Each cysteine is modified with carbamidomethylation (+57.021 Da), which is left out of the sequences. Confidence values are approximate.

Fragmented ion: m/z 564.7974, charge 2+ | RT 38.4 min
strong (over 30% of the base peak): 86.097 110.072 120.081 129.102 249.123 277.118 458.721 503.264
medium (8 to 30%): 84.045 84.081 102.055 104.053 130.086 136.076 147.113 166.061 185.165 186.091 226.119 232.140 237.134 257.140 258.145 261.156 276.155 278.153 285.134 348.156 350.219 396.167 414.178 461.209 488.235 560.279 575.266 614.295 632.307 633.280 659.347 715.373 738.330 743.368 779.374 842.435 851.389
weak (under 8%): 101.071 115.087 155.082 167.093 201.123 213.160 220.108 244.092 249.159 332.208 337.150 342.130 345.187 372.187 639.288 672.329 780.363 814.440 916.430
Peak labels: y1 147.113 | y2 278.153 | y4 503.264 | y5 632.307 | y6 779.374 | y7 916.430 | y7 2+ 458.721 | b2 213.160 | b3 350.219 | y1-H2O 129.102 | y1-NH3 130.086 | y5-H2O 614.295 | b3-H2O 332.208 | a2 185.165 | int. PQ 226.119 | int. VH 237.134 | int. FE-CO 249.123 | int. HF-CO 257.140 | int. FE 277.118 | int. HF 285.134 | int. HFE-H2O 396.167 | int. HFE 414.178 | imm(E-H2O) 84.045 | imm(K-NH3) 84.081 | imm(L/I) 86.097 | imm(Q) 101.071 | imm(E) 102.055 | imm(M) 104.053 | imm(H) 110.072 | imm(F) 120.081
Proposed peptide: LVHFEPQMK [0.99]
Elemental formula: C52H81N13O13S
Calculated mass: 1127.5798 Da
Taxon: Dicentrarchus labrax
Observed mass: 1127.580 Da

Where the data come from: Source organism: Dicentrarchus labrax. Sample conditions: material: liver; time: 85 days of feeding. The peptides come from proteins digested with trypsin. The instrument was Q Exactive.